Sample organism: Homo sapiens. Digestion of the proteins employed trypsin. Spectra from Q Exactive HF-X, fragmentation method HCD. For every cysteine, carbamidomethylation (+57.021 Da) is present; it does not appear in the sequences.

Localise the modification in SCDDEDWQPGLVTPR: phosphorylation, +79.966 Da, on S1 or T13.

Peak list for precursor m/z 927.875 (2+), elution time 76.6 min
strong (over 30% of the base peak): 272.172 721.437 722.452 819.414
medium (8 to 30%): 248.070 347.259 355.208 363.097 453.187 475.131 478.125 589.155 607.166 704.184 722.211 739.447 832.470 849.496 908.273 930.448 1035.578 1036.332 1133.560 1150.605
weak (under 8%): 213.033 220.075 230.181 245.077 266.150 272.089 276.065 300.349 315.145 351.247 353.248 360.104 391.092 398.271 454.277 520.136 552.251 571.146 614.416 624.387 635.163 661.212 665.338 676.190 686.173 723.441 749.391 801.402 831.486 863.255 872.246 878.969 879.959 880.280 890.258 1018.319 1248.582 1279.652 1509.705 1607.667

The site is T13, that is, SCDDEDWQPGLVT(ph)PR. Localization to T13 is in line with b2 at 248.070, y7 at 819.414 and b7 at 908.273; localization to S1 is not.

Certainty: 99%
What each peak is: a2 220.075, int. DE 245.077, b2 248.070, y2 272.172, int. CD 276.065, int. WQ 315.145, y3-H3PO4 355.208, int. DDE 360.104, b3 363.097, int. CDD 391.092, y3 453.187, y4-H3PO4 454.277, int. DDED 475.131, b4 478.125, int. CDDE 520.136, y4 552.251, b5-H2O 589.155, b5 607.166, y6-H3PO4 624.387, y5 665.338, b6-H2O 704.184, y7-H3PO4 721.437, y7-H2O 801.402, y7 819.414, y8-H3PO4 849.496, a7 880.280, b7-H2O 890.258, b7 908.273, y8-NH3 930.448, b8-H2O 1018.319, y9-H3PO4 1035.578, b8 1036.332, y9 1133.560, y10-H3PO4 1150.605, y10 1248.582, y11-H3PO4 1279.652, y13-H3PO4 1509.705, y13 1607.667